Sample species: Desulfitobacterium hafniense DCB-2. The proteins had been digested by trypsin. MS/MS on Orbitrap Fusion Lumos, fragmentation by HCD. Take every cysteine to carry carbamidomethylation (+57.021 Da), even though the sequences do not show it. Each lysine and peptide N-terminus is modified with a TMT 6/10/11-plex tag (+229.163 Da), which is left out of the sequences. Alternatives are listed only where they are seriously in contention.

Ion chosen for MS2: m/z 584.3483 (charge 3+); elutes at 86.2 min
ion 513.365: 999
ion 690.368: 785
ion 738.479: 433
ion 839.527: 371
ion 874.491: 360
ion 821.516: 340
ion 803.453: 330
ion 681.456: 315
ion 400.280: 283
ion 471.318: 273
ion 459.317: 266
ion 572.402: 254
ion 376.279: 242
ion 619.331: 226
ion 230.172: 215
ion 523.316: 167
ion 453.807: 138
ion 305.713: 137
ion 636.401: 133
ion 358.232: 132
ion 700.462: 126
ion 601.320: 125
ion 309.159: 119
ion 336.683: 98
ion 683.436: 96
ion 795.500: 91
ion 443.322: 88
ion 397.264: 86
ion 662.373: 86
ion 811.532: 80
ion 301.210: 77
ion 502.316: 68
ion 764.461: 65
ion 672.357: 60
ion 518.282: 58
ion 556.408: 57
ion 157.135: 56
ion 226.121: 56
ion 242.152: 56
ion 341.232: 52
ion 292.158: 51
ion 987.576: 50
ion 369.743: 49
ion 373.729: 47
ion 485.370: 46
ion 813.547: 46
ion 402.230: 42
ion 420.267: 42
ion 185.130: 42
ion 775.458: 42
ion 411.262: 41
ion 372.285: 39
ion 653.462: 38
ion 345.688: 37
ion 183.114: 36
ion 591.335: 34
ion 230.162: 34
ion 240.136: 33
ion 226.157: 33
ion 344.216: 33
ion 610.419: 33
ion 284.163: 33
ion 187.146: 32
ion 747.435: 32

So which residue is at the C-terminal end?
Lysine [K].

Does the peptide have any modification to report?
Yes. The peptide carries the following: oxidation on M11.

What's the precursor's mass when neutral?
The neutral mass is 1750.023 Da, from (m/z − 1.00728) × 3.

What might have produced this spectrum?
NSSTAIALQLM[Oxidation]K, confident

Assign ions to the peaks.
230.17 cleaved tag, 344.22 b(1), 376.28 y(1), 459.32 y(2)-CH4SO, 518.28 b(3), 523.32 y(2), 572.40 y(3)-CH4SO, 591.34 a(4), 601.32 b(4)-H2O, 619.33 b(4), 636.40 y(3), 662.37 a(5), 672.36 b(5)-H2O, 690.37 b(5), 700.46 y(4)-CH4SO, 747.44 y(4)-NH3, 764.46 y(4), 775.46 a(6), 803.45 b(6), 813.55 y(5)-CH4SO, 874.49 b(7), 987.58 b(8)

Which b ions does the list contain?
b1, b3, b4, b5, b6, b7 and b8.

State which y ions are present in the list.
y1, y2, y3 and y4.

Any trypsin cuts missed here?
The peptide contains none.

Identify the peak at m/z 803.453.
m/z 803.453 = b(6); the first 6 residues (NSSTAI), charge 1+.